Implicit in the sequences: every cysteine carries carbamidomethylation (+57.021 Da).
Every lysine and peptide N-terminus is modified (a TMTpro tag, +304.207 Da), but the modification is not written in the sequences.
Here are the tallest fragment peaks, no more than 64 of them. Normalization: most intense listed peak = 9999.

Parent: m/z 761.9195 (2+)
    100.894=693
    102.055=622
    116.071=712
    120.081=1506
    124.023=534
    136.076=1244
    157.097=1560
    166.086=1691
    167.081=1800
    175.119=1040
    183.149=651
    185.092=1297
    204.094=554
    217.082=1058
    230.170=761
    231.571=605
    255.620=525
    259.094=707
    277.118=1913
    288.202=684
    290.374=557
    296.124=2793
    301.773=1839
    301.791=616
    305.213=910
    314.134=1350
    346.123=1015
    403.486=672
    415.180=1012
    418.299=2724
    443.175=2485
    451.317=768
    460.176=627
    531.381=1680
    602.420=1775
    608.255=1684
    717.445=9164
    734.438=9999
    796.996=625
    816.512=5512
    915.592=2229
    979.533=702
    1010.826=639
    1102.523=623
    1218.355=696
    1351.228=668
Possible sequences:
- IIADVVPSEEF, secure
PTMs: only the fixed ones | Mass error: -0.4 ppm | Share of listed intensity explained: 59% | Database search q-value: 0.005 | Specificity: one end was not made by the enzyme | Order taken from the database: P7-E10
Annotated peaks: 102.06 immonium E | 120.08 immonium F | 157.10 int. PS-CO | 166.09 y1 | 167.08 int. PS-H2O | 185.09 int. PS | 217.08 int. SE | 259.09 int. EE | 277.12 y2-H2O | 296.12 int. PSE-H2O | 305.21 cleaved tag | 314.13 int. PSE | 346.12 int. SEE | 418.30 b1 | 443.18 int. PSEE | 531.38 b2 | 602.42 b3 | 608.26 y5 | 717.45 b4 | 816.51 b5

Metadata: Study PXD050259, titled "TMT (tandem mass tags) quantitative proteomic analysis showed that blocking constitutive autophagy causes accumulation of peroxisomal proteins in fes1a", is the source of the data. Species of origin: Arabidopsis thaliana. Protein cleavage by trypsin. MS/MS on Q Exactive HF, fragmentation by HCD.